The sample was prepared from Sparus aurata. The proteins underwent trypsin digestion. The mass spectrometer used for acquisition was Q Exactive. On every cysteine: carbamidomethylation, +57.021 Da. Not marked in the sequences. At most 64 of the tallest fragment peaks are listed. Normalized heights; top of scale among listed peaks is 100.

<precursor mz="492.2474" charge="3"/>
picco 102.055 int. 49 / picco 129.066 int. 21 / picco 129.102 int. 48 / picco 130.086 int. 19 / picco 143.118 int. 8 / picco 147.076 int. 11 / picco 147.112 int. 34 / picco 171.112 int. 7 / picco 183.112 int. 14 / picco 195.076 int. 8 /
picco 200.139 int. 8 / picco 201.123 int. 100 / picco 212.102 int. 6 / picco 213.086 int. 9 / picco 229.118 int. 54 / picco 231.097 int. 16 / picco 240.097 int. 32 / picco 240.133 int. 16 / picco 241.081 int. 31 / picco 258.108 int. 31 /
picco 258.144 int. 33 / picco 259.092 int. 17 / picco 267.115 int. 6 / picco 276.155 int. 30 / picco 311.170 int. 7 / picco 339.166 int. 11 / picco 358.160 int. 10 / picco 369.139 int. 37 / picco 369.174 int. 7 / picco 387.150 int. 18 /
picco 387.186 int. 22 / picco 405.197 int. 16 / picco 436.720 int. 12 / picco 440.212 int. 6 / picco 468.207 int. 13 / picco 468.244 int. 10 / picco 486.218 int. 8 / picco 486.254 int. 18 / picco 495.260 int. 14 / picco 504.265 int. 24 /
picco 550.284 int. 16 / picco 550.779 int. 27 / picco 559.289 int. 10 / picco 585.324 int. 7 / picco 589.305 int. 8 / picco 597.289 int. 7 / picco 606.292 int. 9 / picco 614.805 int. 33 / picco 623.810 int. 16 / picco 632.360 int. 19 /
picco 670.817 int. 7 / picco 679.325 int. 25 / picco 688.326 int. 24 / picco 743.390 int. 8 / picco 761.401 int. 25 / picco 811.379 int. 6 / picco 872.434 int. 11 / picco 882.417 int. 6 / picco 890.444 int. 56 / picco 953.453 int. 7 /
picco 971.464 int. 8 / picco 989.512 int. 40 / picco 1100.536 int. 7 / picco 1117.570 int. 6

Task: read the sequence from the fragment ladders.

Precursor (3+) at m/z 492.2474: neutral mass 1473.720 Da.

The y series goes from the C-terminus, and its starting value is water plus a proton (19.018):
y1 147.112: +128.094 = K
y2 276.155: +129.043 = E
y3 405.197: +129.042 = E
y4 504.265: +99.068 = V
y5 632.360: +128.095 = K
y6 761.401: +129.041 = E
y7 890.444: +129.043 = E
y8 989.512: +99.068 = V
y9 1117.570: +128.058 = Q
The whole peptide (MH+) lies 357.16 above the last y ion, matching a stretch of undetermined residues

Here is the b series, read from the N-terminus and starting from a proton (1.007):
b2 229.118: +228.111 = maybe D + L/I, or E + V, or M + P; order not shown
b3 358.160: +129.042 = E
b4 486.218: +128.058 = Q
b(n) 971.464: +485.246 = a stretch of undetermined residues

Reading, N- to C-terminus: [gap 228.111]EQVEEKVEEK (unresolved stretches are given as masses).

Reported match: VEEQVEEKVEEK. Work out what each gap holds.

VE weighs 228.111, for the gap of 228.111.
Calculated mass 1473.720 Da; observed 1473.720 Da.

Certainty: 99%
Peak annotations: 147.11 y1 | 276.16 y2 | 405.20 y3 | 504.27 y4 | 632.36 y5 | 761.40 y6 | 890.44 y7 | 989.51 y8 | 495.26 y8^2+ | 1117.57 y9 | 559.29 y9^2+ | 623.81 y10^2+ | 688.33 y11^2+ | 229.12 b2 | 358.16 b3 | 486.22 b4 | 971.46 b8 | 129.10 y1-H2O | 130.09 y1-NH3 | 258.14 y2-H2O | 387.19 y3-H2O | 486.25 y4-H2O | 743.39 y6-H2O | 872.43 y7-H2O | 436.72 y7-H2O^2+ | 1100.54 y9-NH3 | 550.28 y9-H2O^2+ | 550.78 y9-NH3^2+ | 614.81 y10-H2O^2+ | 679.33 y11-H2O^2+ | 468.21 b4-H2O | 953.45 b8-H2O | 201.12 a2 | 231.10 internal EE-CO | 240.10 internal EQ-H2O | 241.08 internal EE-H2O | 258.11 internal EQ | 259.09 internal EE | 369.14 internal EEQ-H2O | 387.15 internal EEQ | 102.06 immonium E